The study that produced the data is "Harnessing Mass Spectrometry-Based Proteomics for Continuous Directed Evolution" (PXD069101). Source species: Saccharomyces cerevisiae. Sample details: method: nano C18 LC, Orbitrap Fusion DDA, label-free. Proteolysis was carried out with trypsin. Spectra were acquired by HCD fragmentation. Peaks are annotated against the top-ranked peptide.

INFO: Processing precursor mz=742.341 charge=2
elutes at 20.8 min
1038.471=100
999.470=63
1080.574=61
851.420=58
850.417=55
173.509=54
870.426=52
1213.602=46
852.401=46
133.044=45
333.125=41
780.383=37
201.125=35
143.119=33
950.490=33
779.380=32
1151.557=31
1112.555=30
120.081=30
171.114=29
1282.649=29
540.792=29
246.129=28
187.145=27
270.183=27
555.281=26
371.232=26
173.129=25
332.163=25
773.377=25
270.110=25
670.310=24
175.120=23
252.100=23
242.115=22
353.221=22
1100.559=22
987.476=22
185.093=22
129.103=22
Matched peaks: 175.120 y_1 +R, 1038.471 y_8, 1151.557 y_9 +I, 333.125 b_3 +TAC[+57.0215], 120.081 imm(F), 133.044 imm(C(cam))
Candidate: TAC[+57.0215]IWNADEFTR (90%)
Modified residues: carbamidomethylation on C3 | Elemental formula: C64H94N18O21S | Theoretical neutral mass: 1482.6562 Da | Bonds covered: 3 of 11 | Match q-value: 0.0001 | Protein's organism: Saccharomyces cerevisiae | Observed mass: 1482.667 Da